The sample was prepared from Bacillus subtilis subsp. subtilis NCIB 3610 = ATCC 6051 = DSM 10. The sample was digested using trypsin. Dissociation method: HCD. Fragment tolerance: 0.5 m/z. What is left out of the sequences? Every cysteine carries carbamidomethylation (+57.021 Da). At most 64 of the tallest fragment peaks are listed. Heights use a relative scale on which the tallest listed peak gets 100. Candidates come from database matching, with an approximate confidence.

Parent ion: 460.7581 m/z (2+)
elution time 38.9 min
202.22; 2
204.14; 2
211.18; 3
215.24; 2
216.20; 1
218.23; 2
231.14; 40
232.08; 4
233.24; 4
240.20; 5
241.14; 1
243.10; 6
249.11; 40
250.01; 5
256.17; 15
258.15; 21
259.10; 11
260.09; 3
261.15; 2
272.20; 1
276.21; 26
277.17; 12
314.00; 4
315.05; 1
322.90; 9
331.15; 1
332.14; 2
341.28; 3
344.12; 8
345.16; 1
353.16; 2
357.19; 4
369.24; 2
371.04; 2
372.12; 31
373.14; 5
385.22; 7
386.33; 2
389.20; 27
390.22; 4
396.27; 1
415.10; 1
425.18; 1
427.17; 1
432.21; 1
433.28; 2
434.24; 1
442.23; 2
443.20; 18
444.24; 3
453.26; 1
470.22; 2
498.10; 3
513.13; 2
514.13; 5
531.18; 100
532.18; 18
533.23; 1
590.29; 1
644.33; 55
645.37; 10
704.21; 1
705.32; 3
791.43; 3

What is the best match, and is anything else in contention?
EFLAALEK
Probability correct: 0.99

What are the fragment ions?
249.11 = a2; 258.15 = y2-18; 276.21 = y2; 322.90 = y6(2+); 372.12 = b3-18; 373.14 = b3-18 iso1; 389.20 = y3; 443.20 = b4-18 or y4-17; 531.18 = y5; 644.33 = y6; 791.43 = y7

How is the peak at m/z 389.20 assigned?
m/z 389.20, ion y3, the last 3 residues (LEK), charge 1+.